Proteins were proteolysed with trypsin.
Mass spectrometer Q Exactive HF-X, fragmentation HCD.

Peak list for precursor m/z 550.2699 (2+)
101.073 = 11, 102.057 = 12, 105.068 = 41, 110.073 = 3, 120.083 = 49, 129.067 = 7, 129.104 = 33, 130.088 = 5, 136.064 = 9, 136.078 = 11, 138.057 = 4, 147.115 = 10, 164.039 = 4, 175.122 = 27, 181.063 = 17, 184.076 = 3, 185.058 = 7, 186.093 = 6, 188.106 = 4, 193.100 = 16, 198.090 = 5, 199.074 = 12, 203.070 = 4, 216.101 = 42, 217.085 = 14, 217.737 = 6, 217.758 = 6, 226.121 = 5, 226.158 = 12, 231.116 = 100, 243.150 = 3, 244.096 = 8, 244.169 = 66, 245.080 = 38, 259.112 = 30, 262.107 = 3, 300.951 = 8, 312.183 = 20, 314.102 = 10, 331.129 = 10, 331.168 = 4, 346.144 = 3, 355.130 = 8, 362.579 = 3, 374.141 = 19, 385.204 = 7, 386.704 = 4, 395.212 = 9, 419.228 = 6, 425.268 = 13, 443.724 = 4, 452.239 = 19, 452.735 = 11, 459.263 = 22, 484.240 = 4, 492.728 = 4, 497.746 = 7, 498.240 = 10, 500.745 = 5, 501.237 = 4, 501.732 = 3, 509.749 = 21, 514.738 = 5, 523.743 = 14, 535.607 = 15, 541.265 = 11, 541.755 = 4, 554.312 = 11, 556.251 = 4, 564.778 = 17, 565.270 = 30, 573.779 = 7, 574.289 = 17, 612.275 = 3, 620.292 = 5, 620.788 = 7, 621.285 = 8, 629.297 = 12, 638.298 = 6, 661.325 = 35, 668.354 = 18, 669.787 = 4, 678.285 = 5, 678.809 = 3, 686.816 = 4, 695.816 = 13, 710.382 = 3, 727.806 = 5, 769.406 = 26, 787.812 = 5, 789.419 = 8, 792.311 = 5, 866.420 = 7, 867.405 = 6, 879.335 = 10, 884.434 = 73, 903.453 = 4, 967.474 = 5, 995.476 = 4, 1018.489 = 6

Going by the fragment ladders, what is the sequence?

A neutral mass of 1098.525 Da follows from the precursor at m/z 550.2699 with charge 2+.

In the y series, reading runs from the C-terminus and begins at water plus a proton (19.018):
y1 175.122: +156.104 = R
y2 312.183: +137.061 = H
y3 425.268: +113.085 = L/I
y4 554.312: +129.044 = E
y5 668.354: +114.042 = N
y6 769.406: +101.052 = T
y7 884.434: +115.028 = D
The whole peptide (MH+) lies 215.10 above the last y ion, matching a gap that may be N + T, or Q + S (this step gives no order)

b ladder as read from the N-terminus, with a proton (1.007) as the base:
b2 216.101: +215.094 = a gap that may be N + T, or Q + S (this step gives no order)
b3 331.129: +115.028 = D

From these steps alone: {215.094}DTNELHR. I and L are not distinguished.

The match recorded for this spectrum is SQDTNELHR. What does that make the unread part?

- SQ: calculated 215.091, observed 215.094
Total: 1098.505 Da calculated, 1098.525 Da from the precursor.

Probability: 99%
Labelled peaks:
175.122 → y1 +R
312.183 → y2 +H
425.268 → y3 +L
554.312 → y4 +E
668.354 → y5 +N
769.406 → y6 +T
385.204 → y6^2+
884.434 → y7 +D
216.101 → b2 +SQ
331.129 → b3 +D
866.420 → y7-18
867.405 → y7-17
995.476 → y8-17
497.746 → y8-18^2+
498.240 → y8-17^2+
198.090 → b2-18
199.074 → b2-17
314.102 → b3-17
188.106 → a2
541.265 → precursor-18^2+
541.755 → precursor-17^2+
101.073 → imm(Q)
102.057 → imm(E)
110.073 → imm(H)